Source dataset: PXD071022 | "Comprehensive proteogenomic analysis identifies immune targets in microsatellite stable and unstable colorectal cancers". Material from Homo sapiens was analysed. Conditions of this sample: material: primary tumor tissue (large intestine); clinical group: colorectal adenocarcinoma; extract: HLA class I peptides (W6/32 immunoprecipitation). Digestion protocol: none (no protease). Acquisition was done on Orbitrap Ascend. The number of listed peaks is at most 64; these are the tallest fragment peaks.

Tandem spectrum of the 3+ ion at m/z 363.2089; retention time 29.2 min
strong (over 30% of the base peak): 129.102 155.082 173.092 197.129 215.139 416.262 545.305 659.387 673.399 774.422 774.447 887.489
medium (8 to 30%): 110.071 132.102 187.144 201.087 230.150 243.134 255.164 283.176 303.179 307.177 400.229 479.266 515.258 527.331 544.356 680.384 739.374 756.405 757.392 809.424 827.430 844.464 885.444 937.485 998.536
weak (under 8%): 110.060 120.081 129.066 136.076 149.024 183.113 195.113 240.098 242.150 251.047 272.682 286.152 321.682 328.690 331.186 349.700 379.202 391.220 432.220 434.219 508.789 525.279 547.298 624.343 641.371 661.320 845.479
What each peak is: 132.10 y1, 416.26 y3, 545.31 y4, 673.40 y5, 774.45 y6, 508.79 y8^2, 201.09 b2, 328.69 y5-17^2, 173.09 a2
Peptide matches:
- AEITKEQRL: 95%
Modifications: none
Precursor error: +1.4 ppm
Share of listed intensity explained: 31%
Cleavages seen: 7 of 8
From protein: DISP complex protein LRCH3 (LRCH3, Q96II8)
Residues: 340-348
Organism: Homo sapiens
Neutral mass: 1086.605 Da